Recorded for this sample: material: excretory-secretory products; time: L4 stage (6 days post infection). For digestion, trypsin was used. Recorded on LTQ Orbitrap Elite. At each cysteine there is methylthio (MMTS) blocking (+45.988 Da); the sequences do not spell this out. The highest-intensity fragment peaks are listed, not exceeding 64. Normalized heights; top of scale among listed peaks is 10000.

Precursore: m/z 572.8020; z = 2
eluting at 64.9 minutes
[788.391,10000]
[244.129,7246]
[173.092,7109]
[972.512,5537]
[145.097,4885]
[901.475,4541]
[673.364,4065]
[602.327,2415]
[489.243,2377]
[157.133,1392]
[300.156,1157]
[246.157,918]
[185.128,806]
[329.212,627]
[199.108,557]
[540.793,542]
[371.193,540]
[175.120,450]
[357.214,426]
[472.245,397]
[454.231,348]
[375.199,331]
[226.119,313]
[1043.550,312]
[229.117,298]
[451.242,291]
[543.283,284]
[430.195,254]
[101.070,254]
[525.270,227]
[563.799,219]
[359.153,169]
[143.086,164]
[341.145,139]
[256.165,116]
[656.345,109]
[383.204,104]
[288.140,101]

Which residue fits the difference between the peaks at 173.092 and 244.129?
The gap amounts to 71.037; the matching residue is alanine (A) at residue mass 71.037.

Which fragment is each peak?
| m/z | ion |
|---|---|
| 175.120 | y1 |
| 246.157 | y2 |
| 375.199 | y3 |
| 489.243 | y4 |
| 602.327 | y5 |
| 673.364 | y6 |
| 788.391 | y7 |
| 901.475 | y8 |
| 451.242 | y8++ |
| 972.512 | y9 |
| 1043.550 | y10 |
| 173.092 | b2 |
| 244.129 | b3 |
| 357.214 | b4 |
| 472.245 | b5 |
| 543.283 | b6 |
| 226.119 | b3-H2O |
| 454.231 | b5-H2O |
| 525.270 | b6-H2O |
| 145.097 | a2 |
| 563.799 | prec-H2O++ |
| 157.133 | int(AL-CO) |
| 185.128 | int(AL) |
| 229.117 | int(LD) |
| 256.165 | int(AAL) |
| 300.156 | int(ALD) |
| 371.193 | int(AALD) |

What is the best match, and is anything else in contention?
TAALDAINEAR, probability 0.99

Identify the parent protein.
Venom allergen/ancylostoma secreted protein-like 1 isoform 1 (G4XWW3), residues 33 to 43.

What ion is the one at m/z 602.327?
The ion at m/z 602.327 is y5, corresponding to the last 5 residues (INEAR), charge 1+.